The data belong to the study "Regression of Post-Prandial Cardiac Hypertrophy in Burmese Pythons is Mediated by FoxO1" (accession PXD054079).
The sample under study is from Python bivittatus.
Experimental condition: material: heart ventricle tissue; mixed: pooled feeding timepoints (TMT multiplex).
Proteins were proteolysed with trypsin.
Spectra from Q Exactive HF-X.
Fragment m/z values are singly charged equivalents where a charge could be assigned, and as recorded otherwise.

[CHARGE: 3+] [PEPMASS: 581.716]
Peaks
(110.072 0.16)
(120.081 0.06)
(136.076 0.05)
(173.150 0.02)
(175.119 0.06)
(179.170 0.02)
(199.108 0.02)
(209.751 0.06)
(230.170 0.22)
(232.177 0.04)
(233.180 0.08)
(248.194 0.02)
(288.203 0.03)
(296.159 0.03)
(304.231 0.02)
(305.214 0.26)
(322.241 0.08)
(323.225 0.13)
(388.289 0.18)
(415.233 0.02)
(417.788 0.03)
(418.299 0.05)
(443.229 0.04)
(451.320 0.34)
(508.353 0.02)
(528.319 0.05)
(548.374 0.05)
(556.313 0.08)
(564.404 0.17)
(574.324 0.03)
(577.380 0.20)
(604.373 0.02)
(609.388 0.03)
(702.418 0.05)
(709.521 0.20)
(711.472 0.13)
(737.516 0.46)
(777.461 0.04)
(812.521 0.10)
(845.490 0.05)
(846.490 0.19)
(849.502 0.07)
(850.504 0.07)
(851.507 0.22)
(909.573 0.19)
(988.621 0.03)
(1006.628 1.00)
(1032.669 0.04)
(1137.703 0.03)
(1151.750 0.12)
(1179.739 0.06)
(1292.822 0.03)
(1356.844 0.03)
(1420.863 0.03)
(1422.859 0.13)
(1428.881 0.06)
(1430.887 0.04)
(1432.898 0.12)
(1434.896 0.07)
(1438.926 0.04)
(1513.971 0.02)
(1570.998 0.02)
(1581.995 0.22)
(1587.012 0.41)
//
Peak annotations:
1006.628	y6
737.516	b1
451.320	y1
305.214	tag ion
709.521	a1
909.573	y5
564.404	y2
711.472	y3
1151.750	a5
812.521	y4
556.313	PPTFL internal
120.081	immonium F
1179.739	b5
443.229	PPTF internal
1032.669	b4
1292.822	b6
296.159	PPT internal
417.788	b2²⁺
988.621	y6-H2O
199.108	PT internal
Proposed peptides:
* [TMTpro]-K[TMTpro]PPTFLK[TMTpro] (prob. 99%)
Formula: C65[13C]21H142N12[15N]6O18
Calculated monoisotopic mass: 1742.1276 Da
Explained intensity: 49%
Bond coverage: 6 of 6
Protein: Fumarylacetoacetate hydrolase domain-containing protein 2-like (LOC103058553, A0A9F2WFC6)
Location: 295-301
Measured neutral mass: 1742.126 Da